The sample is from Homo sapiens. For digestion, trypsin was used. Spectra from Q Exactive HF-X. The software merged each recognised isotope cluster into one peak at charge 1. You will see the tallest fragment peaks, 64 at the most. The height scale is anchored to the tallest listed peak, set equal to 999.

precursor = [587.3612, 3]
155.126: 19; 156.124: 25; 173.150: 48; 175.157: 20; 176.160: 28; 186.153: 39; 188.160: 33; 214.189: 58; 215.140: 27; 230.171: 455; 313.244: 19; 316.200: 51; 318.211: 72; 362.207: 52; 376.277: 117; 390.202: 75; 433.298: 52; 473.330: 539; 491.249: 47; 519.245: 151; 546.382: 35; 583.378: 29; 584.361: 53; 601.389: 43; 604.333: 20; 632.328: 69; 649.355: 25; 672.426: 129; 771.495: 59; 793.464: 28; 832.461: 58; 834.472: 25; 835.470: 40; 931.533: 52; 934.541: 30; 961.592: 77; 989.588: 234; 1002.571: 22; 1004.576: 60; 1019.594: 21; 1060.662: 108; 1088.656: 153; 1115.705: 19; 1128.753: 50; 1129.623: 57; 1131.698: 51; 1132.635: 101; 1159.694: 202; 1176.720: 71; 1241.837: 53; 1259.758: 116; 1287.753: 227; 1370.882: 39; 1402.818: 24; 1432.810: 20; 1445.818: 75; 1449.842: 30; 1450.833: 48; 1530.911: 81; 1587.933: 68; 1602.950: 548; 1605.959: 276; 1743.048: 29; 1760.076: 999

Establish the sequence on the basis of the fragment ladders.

The precursor appears at m/z 587.3612 with charge 3+; its neutral mass is 1759.062 Da.

y series (read from the C-terminus; start 19.018, water plus a proton):
y1 376.277: +357.259 = K(+229.16)
y2 473.330: +97.053 = P
y3 601.389: +128.059 = Q
y4 672.426: +71.037 = A
y5 771.495: +99.069 = V
y6 1128.753: +357.258 = K(+229.16)
y7 1241.837: +113.084 = L/I
y8 1370.882: +129.045 = E
Last y ion to whole peptide (MH+): 389.19 = C(+57.02) with the terminal +229.16

Starting from a proton (1.007), the b series reads from the N-terminus:
b1 390.202: +389.195 = C(+57.02) with the terminal +229.16
b2 519.245: +129.043 = E
b3 632.328: +113.083 = L/I
b4 989.588: +357.260 = K(+229.16)
b5 1088.656: +99.068 = V
b6 1159.694: +71.038 = A
b7 1287.753: +128.059 = Q
Last b ion to MH+ minus water: 454.31 = a gap, perhaps K(+229.16) + P

The peptide (+229.16)-C(+57.02)EIK(+229.16)VAQPK(+229.16) is the match, with a theoretical mass of 1759.063 Da. The mass differences alone cannot distinguish L from I.

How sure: secure, 99%
Peak labels:
1760.076 parent+
473.330 y2+
230.171 intact tag
989.588 b4+
1287.753 b7+
1159.694 b6+
1088.656 b5+
519.245 b2+
672.426 y4+
376.277 y1+
1259.758 a7+
1060.662 a5+
961.592 a4+
390.202 b1+
632.328 b3+
771.495 y5+
1241.837 y7+
584.361 y3-NH3+
362.207 a1+
1131.698 a6+
1128.753 y6+
491.249 a2+
601.389 y3+
1370.882 y8+
583.378 y3-H2O+
604.333 a3+